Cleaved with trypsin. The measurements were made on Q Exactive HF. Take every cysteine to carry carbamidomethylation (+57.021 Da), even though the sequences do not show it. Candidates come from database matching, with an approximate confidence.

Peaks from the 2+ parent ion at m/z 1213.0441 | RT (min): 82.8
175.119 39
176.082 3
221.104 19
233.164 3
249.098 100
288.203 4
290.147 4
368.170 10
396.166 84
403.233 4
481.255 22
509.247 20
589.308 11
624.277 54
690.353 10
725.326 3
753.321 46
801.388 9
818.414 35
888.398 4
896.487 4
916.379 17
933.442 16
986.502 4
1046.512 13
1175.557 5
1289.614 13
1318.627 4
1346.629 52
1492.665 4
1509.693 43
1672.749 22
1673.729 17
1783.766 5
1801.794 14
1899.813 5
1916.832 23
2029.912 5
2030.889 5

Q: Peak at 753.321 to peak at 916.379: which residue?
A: Difference 163.058, in line with tyrosine (Y) (residue mass 163.063).

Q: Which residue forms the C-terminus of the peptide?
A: Arginine (R)

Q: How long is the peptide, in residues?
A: 19 residues in total.

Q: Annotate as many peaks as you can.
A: 175.119 (y1), 290.147 (y2), 403.233 (y3), 589.308 (y4), 690.353 (y5), 818.414 (y6), 933.442 (y7), 1046.512 (y8), 1175.557 (y9), 1289.614 (y10), 1346.629 (y11), 1509.693 (y12), 1672.749 (y13), 1801.794 (y14), 1916.832 (y15), 2029.912 (y16), 249.098 (b2), 396.166 (b3), 509.247 (b4), 624.277 (b5), 753.321 (b6), 916.379 (b7), 801.388 (y6-17), 1783.766 (y14-18), 1899.813 (y15-17), 221.104 (a2), 368.170 (a3), 481.255 (a4), 725.326 (a6)

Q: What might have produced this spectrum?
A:
1) [Gln->pyro-Glu]-QHFIDEYYGNELDQTWLDR [very strong]

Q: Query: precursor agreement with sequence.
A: From the calculated m/z, 1213.0402, an error of +3.2 ppm follows.

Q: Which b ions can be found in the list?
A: b2, b3, b4, b5, b6 and b7.

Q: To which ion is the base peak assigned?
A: m/z 249.098 represents b2, namely the first 2 residues (QH), charge 1+.